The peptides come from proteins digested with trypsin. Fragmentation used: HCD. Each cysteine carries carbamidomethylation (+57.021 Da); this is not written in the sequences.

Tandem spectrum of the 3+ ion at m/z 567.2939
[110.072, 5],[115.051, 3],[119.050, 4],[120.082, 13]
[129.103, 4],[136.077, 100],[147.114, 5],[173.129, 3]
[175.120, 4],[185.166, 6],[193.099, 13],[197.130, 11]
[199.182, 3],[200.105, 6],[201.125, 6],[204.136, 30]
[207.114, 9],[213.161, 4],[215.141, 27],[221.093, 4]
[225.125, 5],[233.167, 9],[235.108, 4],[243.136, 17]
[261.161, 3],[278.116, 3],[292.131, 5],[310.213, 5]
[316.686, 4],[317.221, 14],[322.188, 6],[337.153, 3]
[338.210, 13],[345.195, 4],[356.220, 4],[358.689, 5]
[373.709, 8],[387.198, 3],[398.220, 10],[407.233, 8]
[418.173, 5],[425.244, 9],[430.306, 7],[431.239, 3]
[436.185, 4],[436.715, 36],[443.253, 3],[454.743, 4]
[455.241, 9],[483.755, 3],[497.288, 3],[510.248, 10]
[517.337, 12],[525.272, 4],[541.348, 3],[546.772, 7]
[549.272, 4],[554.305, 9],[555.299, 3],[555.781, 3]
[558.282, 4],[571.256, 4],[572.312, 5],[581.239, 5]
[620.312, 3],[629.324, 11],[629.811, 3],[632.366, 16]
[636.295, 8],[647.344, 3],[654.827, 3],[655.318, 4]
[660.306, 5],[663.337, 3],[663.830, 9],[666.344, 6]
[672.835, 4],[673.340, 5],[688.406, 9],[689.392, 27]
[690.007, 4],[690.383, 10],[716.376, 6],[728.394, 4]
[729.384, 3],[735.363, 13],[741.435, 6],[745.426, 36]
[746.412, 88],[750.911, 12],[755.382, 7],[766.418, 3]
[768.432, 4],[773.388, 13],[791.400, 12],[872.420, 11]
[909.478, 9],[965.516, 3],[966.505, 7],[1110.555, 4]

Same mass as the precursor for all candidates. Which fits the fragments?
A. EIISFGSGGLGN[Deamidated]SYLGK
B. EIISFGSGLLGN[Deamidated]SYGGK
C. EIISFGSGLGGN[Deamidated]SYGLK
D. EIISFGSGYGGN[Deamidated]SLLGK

Candidate D.

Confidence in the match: high
Assigned peaks:
147.114: y(1)+
204.136: y(2)+
317.221: y(3)+
430.306: y(4)+
517.337: y(5)+
632.366: y(6)+
316.686: y(6)++
689.392: y(7)+
345.195: y(7)++
746.412: y(8)+
373.709: y(8)++
909.478: y(9)+
455.241: y(9)++
966.505: y(10)+
483.755: y(10)++
1110.555: y(12)+
555.781: y(12)++
672.835: y(14)++
243.136: b(2)+
356.220: b(3)+
443.253: b(4)+
647.344: b(6)+
791.400: b(8)+
129.103: y(1)-H2O+
728.394: y(8)-H2O+
729.384: y(8)-NH3+
546.772: y(12)-H2O++
620.312: y(13)-H2O++
663.830: y(14)-H2O++
225.125: b(2)-H2O+
338.210: b(3)-H2O+
425.244: b(4)-H2O+
572.312: b(5)-H2O+
716.376: b(7)-H2O+
773.388: b(8)-H2O+
215.141: a(2)+
115.051: int(GG)
173.129: int(IS-CO)
193.099: int(GY-CO)
201.125: int(IS)
207.114: int(SF-CO)
221.093: int(GY)
235.108: int(SF)
278.116: int(GYG)
292.131: int(SFG)
120.082: imm. F
136.077: imm. Y
673.340: y(14)++ M+1